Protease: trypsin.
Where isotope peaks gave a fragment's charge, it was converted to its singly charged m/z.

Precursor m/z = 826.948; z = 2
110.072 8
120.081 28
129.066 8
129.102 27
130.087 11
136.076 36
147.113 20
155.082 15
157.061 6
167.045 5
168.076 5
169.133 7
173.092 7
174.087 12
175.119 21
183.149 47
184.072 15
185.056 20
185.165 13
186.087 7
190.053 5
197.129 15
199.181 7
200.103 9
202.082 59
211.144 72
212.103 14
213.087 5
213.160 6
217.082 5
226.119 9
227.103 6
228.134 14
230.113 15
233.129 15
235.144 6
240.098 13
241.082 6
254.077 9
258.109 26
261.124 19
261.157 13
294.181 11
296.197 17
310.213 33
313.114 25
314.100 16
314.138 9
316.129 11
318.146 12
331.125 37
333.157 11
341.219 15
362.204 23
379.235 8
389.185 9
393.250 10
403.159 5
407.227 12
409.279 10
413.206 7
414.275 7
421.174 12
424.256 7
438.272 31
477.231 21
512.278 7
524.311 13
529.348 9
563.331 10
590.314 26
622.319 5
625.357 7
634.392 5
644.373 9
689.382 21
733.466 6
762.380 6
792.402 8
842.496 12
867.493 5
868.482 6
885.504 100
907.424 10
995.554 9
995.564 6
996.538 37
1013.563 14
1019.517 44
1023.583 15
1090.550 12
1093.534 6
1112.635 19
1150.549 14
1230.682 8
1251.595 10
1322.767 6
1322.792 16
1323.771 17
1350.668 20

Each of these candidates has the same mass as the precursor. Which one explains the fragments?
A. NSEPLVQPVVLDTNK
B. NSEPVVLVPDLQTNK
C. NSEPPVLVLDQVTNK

A.

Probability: 99%
Fragment matches: 147.113 y1 | 261.157 y2 | 362.204 y3 | 477.231 y4 | 590.314 y5 | 689.382 y6 | 885.504 y8 | 1013.563 y9 | 1112.635 y10 | 1322.767 y12 | 202.082 b2 | 331.125 b3 | 129.102 y1-18 | 130.087 y1-17 | 867.493 y8-18 | 868.482 y8-17 | 995.554 y9-18 | 996.538 y9-17 | 184.072 b2-18 | 185.056 b2-17 | 313.114 b3-18 | 314.100 b3-17 | 622.319 b6-18 | 174.087 a2 | 296.197 internal-PVV | 310.213 internal-PLV | 341.219 internal-LVQ | 409.279 internal-PVVL | 424.256 internal-VQPV | 438.272 internal-PLVQ | 524.311 internal-PVVLD | 625.357 internal-PVVLDT | 634.392 internal-PLVQPV